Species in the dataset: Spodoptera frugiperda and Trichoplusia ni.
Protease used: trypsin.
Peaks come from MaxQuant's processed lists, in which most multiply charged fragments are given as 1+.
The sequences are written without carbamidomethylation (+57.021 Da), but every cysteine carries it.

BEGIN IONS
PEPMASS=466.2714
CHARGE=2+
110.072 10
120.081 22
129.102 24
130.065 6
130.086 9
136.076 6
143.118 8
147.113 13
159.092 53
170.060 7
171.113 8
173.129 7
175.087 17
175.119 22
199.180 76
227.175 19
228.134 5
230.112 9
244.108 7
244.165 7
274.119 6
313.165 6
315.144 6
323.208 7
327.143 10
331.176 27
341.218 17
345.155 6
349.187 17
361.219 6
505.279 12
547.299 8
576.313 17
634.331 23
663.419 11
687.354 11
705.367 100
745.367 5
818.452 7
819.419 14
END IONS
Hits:
1) LIASWVSR (prob. 0.99)
PTMs: none
Molecular formula: C43H70N12O11
Monoisotopic mass: 930.5287 Da
Matched intensity: 54%
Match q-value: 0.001
Protein: Exportin-1 (LOC118265323, A0A0S2MU13)
Location: 749-756
Fragment matches: {"y1": 175.119, "y3": 361.219, "y4": 547.299, "y5": 634.331, "y6": 705.367, "y7": 818.452, "b2": 227.175, "y6-H2O": 687.354, "a2": 199.180, "int SW": 274.119, "int ASW-H2O": 327.143, "int ASW": 345.155, "imm(W)": 159.092}